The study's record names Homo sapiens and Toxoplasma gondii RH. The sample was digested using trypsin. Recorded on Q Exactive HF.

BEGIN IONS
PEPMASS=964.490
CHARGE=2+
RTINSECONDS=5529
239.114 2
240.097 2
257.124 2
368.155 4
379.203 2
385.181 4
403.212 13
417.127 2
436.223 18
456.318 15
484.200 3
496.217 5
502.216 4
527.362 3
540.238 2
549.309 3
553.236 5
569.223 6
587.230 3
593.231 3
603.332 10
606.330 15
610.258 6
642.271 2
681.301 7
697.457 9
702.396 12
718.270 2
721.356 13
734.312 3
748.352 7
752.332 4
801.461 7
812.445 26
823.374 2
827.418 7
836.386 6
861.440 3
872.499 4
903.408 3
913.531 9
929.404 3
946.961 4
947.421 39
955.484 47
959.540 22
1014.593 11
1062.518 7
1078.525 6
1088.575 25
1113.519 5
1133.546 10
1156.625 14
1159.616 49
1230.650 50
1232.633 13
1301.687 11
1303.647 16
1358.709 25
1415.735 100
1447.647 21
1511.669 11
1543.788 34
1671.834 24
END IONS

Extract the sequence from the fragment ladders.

Precursor neutral mass is 1926.965 Da (m/z 964.490, charge state 2+).

The y ladder begins at 19.018 (water plus a proton) and is read from the C-terminus:
y ion 403.212: +384.194 = unidentified residues
y ion 603.332: +200.120 = a gap (could be L/I + S, or T + V, in either order)
y ion 702.396: +99.064 = V
y ion 801.461: +99.065 = V
y ion 872.499: +71.038 = A
y ion 959.540: +87.041 = S
y ion 1088.575: +129.035 = E
y ion 1159.616: +71.041 = A
y ion 1230.650: +71.034 = A
y ion 1301.687: +71.037 = A
y ion 1358.709: +57.022 = G
y ion 1415.735: +57.026 = G
y ion 1543.788: +128.053 = Q
y ion 1671.834: +128.046 = Q
Last y -> MH+ (whole peptide): 256.14 = a gap (could be K + Q, in either order)

b ladder, read from the N-terminal end, beginning with a proton (1.007):
b2 257.124: +256.117 = a mass that would fit Q + Q
b3 385.181: +128.057 = Q

Sequence with mass gaps: <256.117>QQGGAAAESAVV<200.120><384.194>.

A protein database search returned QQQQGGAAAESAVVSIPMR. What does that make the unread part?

QQ accounts for the 256.117 gap (calc. 256.117).
SI accounts for the 200.120 gap (calc. 200.116).
PMR accounts for the 384.194 gap (calc. 384.194).
The peptide's calculated mass is 1926.958 Da.

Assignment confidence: 0.99
Annotated peaks: y3 (403.212); y5 (603.332); y6 (702.396); y7 (801.461); y8 (872.499); y9 (959.540); y10 (1088.575); y11 (1159.616); y12 (1230.650); y13 (1301.687); y14 (1358.709); y15 (1415.735); y16 (1543.788); y17 (1671.834); b2 (257.124); b3 (385.181); y17-18^2 (827.418); b2-18 (239.114); b2-17 (240.097); b3-17 (368.155); b4-17 (496.217); b5-17 (553.236); b6-17 (610.258); b7-17 (681.301); b8-17 (752.332); b9-17 (823.374); parent-18^2 (955.484)